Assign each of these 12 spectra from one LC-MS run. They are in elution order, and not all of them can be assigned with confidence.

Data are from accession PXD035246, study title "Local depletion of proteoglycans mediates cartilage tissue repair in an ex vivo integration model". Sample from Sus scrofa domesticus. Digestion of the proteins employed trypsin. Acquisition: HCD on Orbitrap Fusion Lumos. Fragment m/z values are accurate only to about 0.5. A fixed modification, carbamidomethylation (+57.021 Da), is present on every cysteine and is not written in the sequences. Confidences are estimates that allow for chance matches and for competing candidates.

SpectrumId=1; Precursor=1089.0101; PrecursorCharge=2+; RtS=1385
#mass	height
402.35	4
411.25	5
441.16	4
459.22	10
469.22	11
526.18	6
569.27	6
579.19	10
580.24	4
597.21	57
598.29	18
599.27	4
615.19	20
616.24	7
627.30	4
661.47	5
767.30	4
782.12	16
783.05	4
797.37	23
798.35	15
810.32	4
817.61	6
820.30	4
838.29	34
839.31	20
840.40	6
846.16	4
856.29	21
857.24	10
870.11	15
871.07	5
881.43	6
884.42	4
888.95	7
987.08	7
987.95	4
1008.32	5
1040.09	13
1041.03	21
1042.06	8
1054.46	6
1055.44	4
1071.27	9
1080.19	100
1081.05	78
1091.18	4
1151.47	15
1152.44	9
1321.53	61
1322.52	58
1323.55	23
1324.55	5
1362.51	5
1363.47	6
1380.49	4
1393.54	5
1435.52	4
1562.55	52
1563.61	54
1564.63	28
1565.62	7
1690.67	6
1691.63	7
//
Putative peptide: GETGAAGAP[Oxidation]GAP[Oxidation]GPP[Oxidation]GSP[Oxidation]GPAGPTGK
Chance of being right: 40%
Close rivals: none of these [60%]
Peak assignments: 402.35 -> y4, 441.16 -> y5-18, 459.22 -> y5, 469.22 -> b6-18, 526.18 -> b7-18, 597.21 -> b8-18, 598.29 -> b8-18+i, 615.19 -> b8, 616.24 -> b8+i, 627.30 -> y7, 661.47 -> y15^2, 767.30 -> b10-18, 782.12 -> y18^2, 797.37 -> y9, 798.35 -> y9+i, 838.29 -> b11-18, 839.31 -> b11-18+i, 856.29 -> b11, 857.24 -> b11+i, 881.43 -> y21^2, 884.42 -> y10, 1008.32 -> b13-18, 1054.46 -> y12, 1055.44 -> y12+i, 1080.19 -> parent-18^2, 1151.47 -> y13, 1152.44 -> y13+i, 1321.53 -> y15, 1322.52 -> y15+i, 1362.51 -> b17-18, 1363.47 -> b17-17, 1380.49 -> b17, 1562.55 -> y18, 1563.61 -> y18+i

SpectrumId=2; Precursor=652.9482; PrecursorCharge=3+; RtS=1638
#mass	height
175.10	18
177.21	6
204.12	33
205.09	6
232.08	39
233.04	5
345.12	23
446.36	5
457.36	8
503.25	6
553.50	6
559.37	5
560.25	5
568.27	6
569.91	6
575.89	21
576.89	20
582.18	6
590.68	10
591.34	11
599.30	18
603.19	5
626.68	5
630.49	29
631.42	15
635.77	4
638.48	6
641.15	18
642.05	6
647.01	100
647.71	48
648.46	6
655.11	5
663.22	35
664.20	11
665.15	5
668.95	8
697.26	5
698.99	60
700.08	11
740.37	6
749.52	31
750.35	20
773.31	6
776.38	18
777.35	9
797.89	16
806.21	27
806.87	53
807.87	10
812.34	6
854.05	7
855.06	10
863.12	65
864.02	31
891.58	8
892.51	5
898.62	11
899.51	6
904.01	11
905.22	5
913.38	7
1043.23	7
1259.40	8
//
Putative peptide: CALNTHGCEHICVNDR via the M+1 peak
Chance of being right: 99%
Close rivals: nothing close
Peak assignments: 175.10 -> y1, 204.12 -> a2, 232.08 -> b2, 345.12 -> b3, 457.36 -> y7^2, 503.25 -> y4, 560.25 -> b5, 575.89 -> y14^3, 590.68 -> b10^2, 599.30 -> y15^3, 630.49 -> y10^2, 647.71 -> b11^2, 663.22 -> y5, 664.20 -> y5+i, 697.26 -> b6, 698.99 -> y11^2, 740.37 -> y12-18^2, 749.52 -> y12^2, 776.38 -> y6, 777.35 -> y6+i, 806.21 -> y13^2, 854.05 -> y14-18^2, 863.12 -> y14^2, 891.58 -> b15^2, 898.62 -> y15^2, 913.38 -> y7, 1259.40 -> y10

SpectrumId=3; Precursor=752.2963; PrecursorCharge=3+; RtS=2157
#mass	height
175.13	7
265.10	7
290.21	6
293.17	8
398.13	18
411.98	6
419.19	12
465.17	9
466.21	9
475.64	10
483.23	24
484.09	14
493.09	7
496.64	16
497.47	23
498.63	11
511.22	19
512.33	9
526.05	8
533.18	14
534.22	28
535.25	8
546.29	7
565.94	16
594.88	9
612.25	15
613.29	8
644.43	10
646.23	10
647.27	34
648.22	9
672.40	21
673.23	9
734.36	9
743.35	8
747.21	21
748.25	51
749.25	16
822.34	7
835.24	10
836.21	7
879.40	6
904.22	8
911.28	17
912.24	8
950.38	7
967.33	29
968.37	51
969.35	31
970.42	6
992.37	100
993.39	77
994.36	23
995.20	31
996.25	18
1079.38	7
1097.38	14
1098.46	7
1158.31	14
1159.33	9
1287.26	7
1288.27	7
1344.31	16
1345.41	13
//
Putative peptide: TGSYHCECYEGYTLN[Deamidated]EDR
Chance of being right: 95%
Close rivals: nothing close
Peak assignments: 175.13 -> y1, 290.21 -> y2, 419.19 -> y3, 534.22 -> y4, 535.25 -> y4+i, 546.29 -> b5, 644.43 -> b10^2, 647.27 -> y5, 648.22 -> y5+i, 748.25 -> y6, 749.25 -> y6+i, 835.24 -> b7, 911.28 -> y7, 912.24 -> y7+i, 950.38 -> y8-18, 968.37 -> y8, 969.35 -> y8+i, 995.20 -> b8, 996.25 -> b8+i, 1079.38 -> y9-18, 1097.38 -> y9, 1098.46 -> y9+i, 1158.31 -> b9, 1159.33 -> b9+i, 1287.26 -> b10, 1288.27 -> b10+i, 1344.31 -> b11, 1345.41 -> b11+i

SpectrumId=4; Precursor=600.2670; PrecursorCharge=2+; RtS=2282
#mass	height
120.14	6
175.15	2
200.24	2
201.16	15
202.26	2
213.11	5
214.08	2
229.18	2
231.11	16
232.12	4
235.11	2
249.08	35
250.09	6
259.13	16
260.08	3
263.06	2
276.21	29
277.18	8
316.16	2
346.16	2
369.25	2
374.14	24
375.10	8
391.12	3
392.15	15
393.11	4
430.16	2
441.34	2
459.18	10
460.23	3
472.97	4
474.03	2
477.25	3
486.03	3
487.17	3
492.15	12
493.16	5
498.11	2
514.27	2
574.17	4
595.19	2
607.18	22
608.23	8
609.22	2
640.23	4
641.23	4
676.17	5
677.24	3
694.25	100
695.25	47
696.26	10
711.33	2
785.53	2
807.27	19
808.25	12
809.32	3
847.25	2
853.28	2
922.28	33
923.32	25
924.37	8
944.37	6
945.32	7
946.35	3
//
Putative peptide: EFDISDTDTR via the M+1 peak
Chance of being right: 99%
Close rivals: nothing close
Peak assignments: 120.14 -> F immonium, 175.15 -> y1, 249.08 -> a2, 259.13 -> b2-18 or y2-17, 276.21 -> y2, 374.14 -> y3-17 or b3-18, 391.12 -> y3, 392.15 -> b3, 393.11 -> b3+i, 477.25 -> a4, 492.15 -> y4, 493.16 -> y4+i, 574.17 -> b5-18, 607.18 -> y5, 608.23 -> y5+i, 676.17 -> y6-18, 694.25 -> y6, 695.25 -> y6+i, 807.27 -> y7, 922.28 -> y8, 923.32 -> b8, 924.37 -> b8+i

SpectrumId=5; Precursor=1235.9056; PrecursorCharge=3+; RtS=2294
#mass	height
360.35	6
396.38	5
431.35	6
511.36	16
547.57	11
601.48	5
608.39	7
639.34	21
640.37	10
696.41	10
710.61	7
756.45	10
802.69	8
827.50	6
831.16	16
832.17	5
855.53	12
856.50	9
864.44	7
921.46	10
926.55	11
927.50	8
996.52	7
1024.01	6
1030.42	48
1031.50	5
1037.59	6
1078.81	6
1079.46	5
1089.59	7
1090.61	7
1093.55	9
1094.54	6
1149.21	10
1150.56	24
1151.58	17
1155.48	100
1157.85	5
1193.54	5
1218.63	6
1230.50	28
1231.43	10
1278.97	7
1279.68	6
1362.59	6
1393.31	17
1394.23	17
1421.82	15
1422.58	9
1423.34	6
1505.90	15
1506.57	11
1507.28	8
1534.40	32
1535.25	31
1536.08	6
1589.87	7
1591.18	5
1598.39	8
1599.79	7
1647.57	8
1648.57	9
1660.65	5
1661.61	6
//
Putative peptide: AGDPGLQGPAGP[Oxidation]P[Oxidation]GEKGEPGEDGPSGPDGPP[Oxidation]GPQGLAGQR
Chance of being right: 25%
Close rivals: AGDPGLQGPAGPP[Oxidation]GEKGEP[Oxidation]GEDGPSGPDGPP[Oxidation]GPQGLAGQR [10%]; none of these [65%]
The site of the modification is ambiguous.
Peak assignments, taking the likeliest candidate: 360.35 -> y3, 431.35 -> y4, 511.36 -> b6, 547.57 -> y11^2, 601.48 -> y6, 639.34 -> b7, 640.37 -> b7+i, 696.41 -> b8, 710.61 -> y15^2, 802.69 -> y17^2, 831.16 -> y18^2, 864.44 -> b10, 921.46 -> b11, 996.52 -> y10, 1030.42 -> y22^2, 1093.55 -> y11, 1150.56 -> y12, 1151.58 -> y12+i, 1362.59 -> y14, 1393.31 -> y29^2, 1421.82 -> y30^2, 1505.90 -> y32^2, 1506.57 -> y16, 1534.40 -> y33^2, 1598.39 -> y34^2, 1660.65 -> y18, 1661.61 -> y18+i

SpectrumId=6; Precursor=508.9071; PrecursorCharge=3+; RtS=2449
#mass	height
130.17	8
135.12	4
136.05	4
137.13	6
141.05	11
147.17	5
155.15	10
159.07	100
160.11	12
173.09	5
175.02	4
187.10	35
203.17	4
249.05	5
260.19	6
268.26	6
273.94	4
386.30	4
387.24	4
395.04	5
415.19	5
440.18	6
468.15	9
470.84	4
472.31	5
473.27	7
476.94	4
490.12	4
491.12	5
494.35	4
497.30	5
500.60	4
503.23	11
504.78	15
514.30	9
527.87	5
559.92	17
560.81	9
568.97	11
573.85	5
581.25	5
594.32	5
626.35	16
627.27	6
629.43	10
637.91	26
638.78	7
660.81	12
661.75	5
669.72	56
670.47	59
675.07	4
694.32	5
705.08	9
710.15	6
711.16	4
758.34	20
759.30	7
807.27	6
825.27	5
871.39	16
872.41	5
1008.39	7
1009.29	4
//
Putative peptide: DASDQHIEDVM[Oxidation]LK[Label:13C(6)15N(2)]
Chance of being right: 99%
Close rivals: nothing close
Peak assignments: 137.13 -> y1-18, 155.15 -> y1, 159.07 -> a2, 187.10 -> b2, 268.26 -> y2, 415.19 -> y3, 503.23 -> parent-18^3, 504.78 -> y8^2, 514.30 -> y4, 559.92 -> y9-18^2, 568.97 -> y9^2, 626.35 -> y10^2, 629.43 -> y5 or b11^2, 660.81 -> y11-18^2, 669.72 -> y11^2, 758.34 -> y6, 759.30 -> y6+i, 871.39 -> y7, 872.41 -> y7+i

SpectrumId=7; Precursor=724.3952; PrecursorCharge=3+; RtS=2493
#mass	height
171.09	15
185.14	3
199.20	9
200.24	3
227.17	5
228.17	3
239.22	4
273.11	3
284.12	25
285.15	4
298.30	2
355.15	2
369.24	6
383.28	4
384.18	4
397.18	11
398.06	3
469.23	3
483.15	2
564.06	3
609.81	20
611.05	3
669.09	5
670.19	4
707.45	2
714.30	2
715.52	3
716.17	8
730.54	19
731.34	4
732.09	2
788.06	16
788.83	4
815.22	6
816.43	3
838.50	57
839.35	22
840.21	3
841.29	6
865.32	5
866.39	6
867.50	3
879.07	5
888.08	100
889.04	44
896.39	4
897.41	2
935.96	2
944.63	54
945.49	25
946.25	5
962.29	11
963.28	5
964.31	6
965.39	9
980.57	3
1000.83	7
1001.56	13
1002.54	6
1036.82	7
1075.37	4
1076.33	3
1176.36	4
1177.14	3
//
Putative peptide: VAIIVTDGR[Label:13C(6)15N(4)]PQDQVNEVAAR[Label:13C(6)15N(4)]
Chance of being right: 99%
Close rivals: nothing close
Peak assignments: 171.09 -> b2, 185.14 -> y1, 199.20 -> b4^2, 284.12 -> b3, 397.18 -> b4, 398.06 -> b4+i, 609.81 -> y11-18^2, 730.54 -> y13^2, 788.06 -> y14^2, 838.50 -> y15^2, 888.08 -> y16^2, 896.39 -> y8, 897.41 -> y8+i, 944.63 -> y17^2

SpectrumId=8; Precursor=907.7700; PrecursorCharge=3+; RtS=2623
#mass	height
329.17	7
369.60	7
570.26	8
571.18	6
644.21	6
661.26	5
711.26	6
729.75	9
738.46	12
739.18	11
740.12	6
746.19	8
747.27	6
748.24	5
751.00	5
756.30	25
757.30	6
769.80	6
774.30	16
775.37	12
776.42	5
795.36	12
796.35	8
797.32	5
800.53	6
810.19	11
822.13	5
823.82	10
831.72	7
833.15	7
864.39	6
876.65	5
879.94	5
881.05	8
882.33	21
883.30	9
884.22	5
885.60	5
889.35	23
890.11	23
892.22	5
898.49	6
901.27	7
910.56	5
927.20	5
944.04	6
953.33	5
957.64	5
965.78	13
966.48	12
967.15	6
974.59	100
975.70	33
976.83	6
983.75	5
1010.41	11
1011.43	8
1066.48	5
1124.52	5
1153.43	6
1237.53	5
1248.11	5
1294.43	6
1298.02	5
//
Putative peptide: not identified

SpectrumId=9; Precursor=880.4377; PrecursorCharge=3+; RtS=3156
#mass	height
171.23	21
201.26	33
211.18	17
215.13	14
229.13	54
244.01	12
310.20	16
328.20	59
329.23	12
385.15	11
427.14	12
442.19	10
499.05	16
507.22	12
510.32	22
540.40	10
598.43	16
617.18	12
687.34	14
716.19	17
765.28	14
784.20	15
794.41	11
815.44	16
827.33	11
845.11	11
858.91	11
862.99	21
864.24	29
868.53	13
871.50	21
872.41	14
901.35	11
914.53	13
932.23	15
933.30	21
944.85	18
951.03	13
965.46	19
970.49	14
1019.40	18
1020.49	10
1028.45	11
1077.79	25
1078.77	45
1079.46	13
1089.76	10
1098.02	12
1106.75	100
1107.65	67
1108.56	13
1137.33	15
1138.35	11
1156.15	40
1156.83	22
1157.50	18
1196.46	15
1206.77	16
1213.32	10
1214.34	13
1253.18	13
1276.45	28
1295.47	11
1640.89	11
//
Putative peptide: EVVVGPETTSYSLSGLSPSTHYTAR via the M+1 peak
Chance of being right: 90%
Close rivals: nothing close
Peak assignments: 201.26 -> a2, 211.18 -> b2-18, 229.13 -> b2, 310.20 -> b3-18, 328.20 -> b3, 427.14 -> b4, 510.32 -> y4, 845.11 -> b17-18^2, 864.24 -> y16^2, 914.53 -> y17^2 or y8-18, 965.46 -> y18^2, 1019.40 -> y9, 1020.49 -> y9+i, 1106.75 -> y21^2, 1156.15 -> y22^2

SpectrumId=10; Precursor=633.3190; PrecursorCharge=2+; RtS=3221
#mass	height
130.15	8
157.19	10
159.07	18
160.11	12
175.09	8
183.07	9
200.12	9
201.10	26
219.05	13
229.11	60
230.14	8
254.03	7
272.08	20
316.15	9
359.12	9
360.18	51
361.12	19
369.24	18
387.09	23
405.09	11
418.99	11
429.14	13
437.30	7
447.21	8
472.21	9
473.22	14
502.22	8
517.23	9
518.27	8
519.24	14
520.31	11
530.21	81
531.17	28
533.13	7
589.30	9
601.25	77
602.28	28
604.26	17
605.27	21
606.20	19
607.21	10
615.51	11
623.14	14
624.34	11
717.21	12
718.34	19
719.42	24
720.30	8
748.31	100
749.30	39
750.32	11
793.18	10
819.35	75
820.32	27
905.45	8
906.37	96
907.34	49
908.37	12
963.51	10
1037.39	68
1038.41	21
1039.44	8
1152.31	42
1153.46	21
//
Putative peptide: IDMSAFAGLGQR
Chance of being right: 99%
Close rivals: nothing close
Peak assignments: 175.09 -> y1, 201.10 -> a2, 229.11 -> b2, 360.18 -> y3, 429.14 -> b4-18, 447.21 -> b4, 473.22 -> y4, 519.24 -> y10^2, 530.21 -> y5, 531.17 -> y5+i, 601.25 -> y6, 602.28 -> y6+i, 748.31 -> y7, 749.30 -> y7+i, 793.18 -> b8, 819.35 -> y8, 820.32 -> y8+i, 906.37 -> y9, 907.34 -> y9+i, 963.51 -> b10, 1037.39 -> y10, 1038.41 -> y10+i, 1152.31 -> y11, 1153.46 -> y11+i

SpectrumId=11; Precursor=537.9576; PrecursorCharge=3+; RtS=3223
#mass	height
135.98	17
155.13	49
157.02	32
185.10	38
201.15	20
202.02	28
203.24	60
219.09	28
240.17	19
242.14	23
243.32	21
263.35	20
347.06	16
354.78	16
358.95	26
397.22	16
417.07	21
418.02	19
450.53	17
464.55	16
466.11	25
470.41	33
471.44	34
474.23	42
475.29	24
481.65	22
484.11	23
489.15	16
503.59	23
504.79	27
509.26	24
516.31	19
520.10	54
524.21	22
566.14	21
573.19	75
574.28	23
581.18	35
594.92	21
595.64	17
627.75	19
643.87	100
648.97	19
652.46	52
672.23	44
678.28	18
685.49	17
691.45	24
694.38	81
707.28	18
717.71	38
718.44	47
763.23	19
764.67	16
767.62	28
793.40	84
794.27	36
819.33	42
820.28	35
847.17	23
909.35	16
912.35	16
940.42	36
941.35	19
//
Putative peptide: TR[Label:13C(6)15N(4)]PTDLVFVVDSSR[Label:13C(6)15N(4)]
Chance of being right: 99%
Close rivals: nothing close
Peak assignments: 185.10 -> y1, 240.17 -> a2, 397.22 -> b7^2, 466.11 -> b4, 474.23 -> y4, 516.31 -> y9^2, 520.10 -> b9^2, 573.19 -> y5, 574.28 -> y5+i, 581.18 -> b5, 627.75 -> b11^2, 672.23 -> y6, 694.38 -> b6, 793.40 -> b7, 794.27 -> b7+i, 819.33 -> y7, 940.42 -> b8, 941.35 -> b8+i

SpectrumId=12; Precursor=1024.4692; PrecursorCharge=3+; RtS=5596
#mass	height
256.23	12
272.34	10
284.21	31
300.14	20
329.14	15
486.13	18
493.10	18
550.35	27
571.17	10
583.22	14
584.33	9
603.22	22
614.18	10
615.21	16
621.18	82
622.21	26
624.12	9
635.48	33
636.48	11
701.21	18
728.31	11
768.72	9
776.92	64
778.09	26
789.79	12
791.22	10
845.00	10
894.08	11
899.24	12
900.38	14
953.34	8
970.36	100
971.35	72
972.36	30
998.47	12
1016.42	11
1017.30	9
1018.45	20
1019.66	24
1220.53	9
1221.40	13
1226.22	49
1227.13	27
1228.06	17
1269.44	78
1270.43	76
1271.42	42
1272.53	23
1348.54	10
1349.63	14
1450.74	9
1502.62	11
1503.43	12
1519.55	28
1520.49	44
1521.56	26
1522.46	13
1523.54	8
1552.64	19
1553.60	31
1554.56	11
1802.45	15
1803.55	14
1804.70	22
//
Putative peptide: GP[Oxidation]PGPAGAP[Oxidation]GPQGFQGNPGEP[Oxidation]GEP[Oxidation]GVSGPMGPR
Chance of being right: 30%
Close rivals: GPP[Oxidation]GPAGAPGP[Oxidation]QGFQGNPGEP[Oxidation]GEP[Oxidation]GVSGPMGPR [10%]; none of these [60%]
The site of the modification is ambiguous.
Peak assignments, taking the likeliest candidate: 329.14 -> y3, 493.10 -> b6, 550.35 -> y11^2 or b7, 603.22 -> b8-18, 614.18 -> y6, 621.18 -> b8, 622.21 -> b8+i, 635.48 -> y13^2, 701.21 -> y7, 728.31 -> y15^2, 776.92 -> y16^2, 791.22 -> b10, 953.34 -> y10-17, 970.36 -> y10, 971.35 -> y10+i, 1016.42 -> b12, 1018.45 -> parent-18^3, 1220.53 -> b14 or b27-18^2, 1226.22 -> y25^2, 1269.44 -> y13, 1270.43 -> y13+i, 1348.54 -> b15, 1502.62 -> b17-17, 1503.43 -> b17-17+i, 1519.55 -> b17, 1552.64 -> y16